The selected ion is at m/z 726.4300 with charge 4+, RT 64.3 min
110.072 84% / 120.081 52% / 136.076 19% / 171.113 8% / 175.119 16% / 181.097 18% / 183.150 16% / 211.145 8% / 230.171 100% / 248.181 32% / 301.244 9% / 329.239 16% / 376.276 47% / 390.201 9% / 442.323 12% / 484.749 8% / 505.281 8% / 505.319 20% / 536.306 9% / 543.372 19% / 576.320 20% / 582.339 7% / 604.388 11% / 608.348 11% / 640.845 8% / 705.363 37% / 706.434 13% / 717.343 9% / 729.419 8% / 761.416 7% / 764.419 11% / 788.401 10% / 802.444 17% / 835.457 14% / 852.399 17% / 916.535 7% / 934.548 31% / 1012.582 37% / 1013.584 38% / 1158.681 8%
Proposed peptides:
1. [+229.1629]-VITYLDHSTQK[+229.1629]PLIAC[+57.0215]VEK[+229.1629], 0.90
PTMs: a TMT 6/10/11-plex tag on the N-terminus, a TMT 6/10/11-plex tag on K11, carbamidomethylation on C16 and a TMT 6/10/11-plex tag on K19
Formula: C123[13C]12H223N28[15N]3O36S
Monoisotopic mass: 2901.6606 Da
Precursor mass error: +10.4 ppm
Share of listed intensity explained: 55%
Bonds covered: 12 of 18
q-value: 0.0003
Protein match: Cullin-4A (Cul4a, Q3TCH7)
Residues: 274-292
Taxon: Mus musculus
Precursor neutral mass: 2901.691 Da
Order taken from the database: L5-D6, S8-K11, P12-I14
Assignments: y1 376.28 | y2 505.32 | y3 604.39 | y4 764.42 | y5 835.46 | y8 1158.68 | y12++ 916.54 | b1 329.24 | b2 442.32 | b3 543.37 | b4 706.43 | b6 934.55 | b7++ 536.31 | b11+++ 582.34 | a1 301.24 | internal PL-CO 183.15 | internal PL 211.15 | H immonium 110.07 | Y immonium 136.08 | tag ion 230.17
Further peaks fit a co-eluting peptide: [+229.1629]-TSSAEM[+15.9949]PTIPLGSAVEAIR (3+, m/z 725.72): y1 175.12 | b3 505.28 | b4 576.32 | b5 705.36 | y8 802.44 | b6 852.40 | y10 1012.58

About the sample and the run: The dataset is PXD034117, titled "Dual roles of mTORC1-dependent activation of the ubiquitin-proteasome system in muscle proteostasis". Taxonomy: Mus musculus. Sample conditions: material: skeletal muscle. Proteolysis was carried out with trypsin. The measurements were made on Q Exactive HF.